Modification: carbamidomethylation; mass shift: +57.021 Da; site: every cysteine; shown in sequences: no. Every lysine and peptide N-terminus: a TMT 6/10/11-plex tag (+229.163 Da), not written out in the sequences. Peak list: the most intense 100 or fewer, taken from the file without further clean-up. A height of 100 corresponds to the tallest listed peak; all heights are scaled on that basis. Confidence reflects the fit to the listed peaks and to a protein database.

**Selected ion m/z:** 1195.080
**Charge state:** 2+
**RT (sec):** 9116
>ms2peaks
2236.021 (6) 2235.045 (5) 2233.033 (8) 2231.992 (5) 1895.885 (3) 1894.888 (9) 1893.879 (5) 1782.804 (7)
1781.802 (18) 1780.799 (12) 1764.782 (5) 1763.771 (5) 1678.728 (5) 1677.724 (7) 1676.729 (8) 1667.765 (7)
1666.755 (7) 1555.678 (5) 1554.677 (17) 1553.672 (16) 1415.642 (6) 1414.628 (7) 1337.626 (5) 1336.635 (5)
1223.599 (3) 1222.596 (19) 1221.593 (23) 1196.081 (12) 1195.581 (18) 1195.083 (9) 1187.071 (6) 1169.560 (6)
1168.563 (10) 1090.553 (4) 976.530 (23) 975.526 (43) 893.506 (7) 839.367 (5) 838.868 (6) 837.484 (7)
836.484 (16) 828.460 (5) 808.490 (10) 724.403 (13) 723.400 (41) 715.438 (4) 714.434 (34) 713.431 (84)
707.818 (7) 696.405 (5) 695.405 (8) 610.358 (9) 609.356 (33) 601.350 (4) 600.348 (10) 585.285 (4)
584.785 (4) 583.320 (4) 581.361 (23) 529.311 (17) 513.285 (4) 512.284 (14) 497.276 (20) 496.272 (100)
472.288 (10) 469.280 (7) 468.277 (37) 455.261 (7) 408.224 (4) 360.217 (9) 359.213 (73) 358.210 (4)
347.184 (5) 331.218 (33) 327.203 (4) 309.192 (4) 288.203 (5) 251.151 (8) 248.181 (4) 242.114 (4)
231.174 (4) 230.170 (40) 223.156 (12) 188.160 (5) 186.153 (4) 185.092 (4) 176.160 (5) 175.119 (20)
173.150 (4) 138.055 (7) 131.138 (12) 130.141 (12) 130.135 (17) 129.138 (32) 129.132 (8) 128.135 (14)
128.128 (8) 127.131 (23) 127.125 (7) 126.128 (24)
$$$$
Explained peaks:
496.272 b2
713.431 y7
359.213 b1
975.526 y9
723.400 b4
230.170 cleaved tag
468.277 a2
714.434 y7 13C
609.356 b3
331.218 a1
129.138 tag reporter
126.128 tag reporter
127.131 tag reporter
1221.593 y11
581.361 a3
976.530 y9 13C
497.276 b2 13C
175.119 y1
1222.596 y11 13C
1195.581 precursor 2+ 13C
1781.802 y16 13C
1554.677 y14 13C
130.135 tag reporter
529.311 y5
1553.672 y14
836.484 b5
512.284 y5-NH3
128.135 tag reporter
724.403 b4 13C
1196.081 precursor 2+ 13C2
130.141 tag reporter
1780.799 y16
223.156 internal HI-CO
131.138 tag reporter
600.348 y6
472.288 y4
808.490 a5
1168.563 b8
610.358 b3 13C
360.217 b1 13C
1894.888 y17 13C
1195.083 precursor 2+
129.132 tag reporter
251.151 internal HI
1676.729 b12
128.128 tag reporter
695.405 a4
127.125 tag reporter
1782.804 y16 13C2
837.484 b5 13C
1666.755 y15
893.506 b6
469.280 a2 13C
1667.765 y15 13C
707.818 b10 2+
1677.724 b12 13C
1414.628 b10
455.261 y4-NH3
1415.642 b10 13C
838.868 b12 2+
1169.560 b8 13C
1678.728 b12 13C2
1764.782 y16-NH3 13C
1763.771 y16-NH3
839.367 b12 2+ 13C
828.460 y8
1893.879 y17
1555.678 y14 13C2
696.405 a4 13C
288.203 y2
583.320 y6-NH3
231.174 cleaved tag 13C
185.092 internal PS
601.350 y6 13C
715.438 y7 13C2
242.114 internal GPS
1090.553 y10
358.210 y3-NH3
513.285 y5-NH3 13C
1895.885 y17 13C2
1223.599 y11 13C2
Putative IDs:
1. EHINLGCDMDFDIAGPSIR | confident, 99%
Formula: C99[13C]4H162N27[15N]O33S2
Theoretical neutral mass: 2388.1405 Da
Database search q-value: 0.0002
Measured neutral mass: 2388.145 Da

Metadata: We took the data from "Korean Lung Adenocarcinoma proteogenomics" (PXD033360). The sample was obtained from Homo sapiens. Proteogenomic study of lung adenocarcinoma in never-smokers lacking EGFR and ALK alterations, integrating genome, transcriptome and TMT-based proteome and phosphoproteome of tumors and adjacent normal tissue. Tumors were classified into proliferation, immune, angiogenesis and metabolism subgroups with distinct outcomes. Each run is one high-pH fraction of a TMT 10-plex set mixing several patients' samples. Experimental condition: material: lung tissue; clinical group: never-smoker lung adenocarcinoma without EGFR or ALK alteration; extract: tryptic peptides, high-pH reversed-phase fraction, global proteome; fraction: 3. The sample was digested using trypsin. Run on Q Exactive, fragmented with HCD.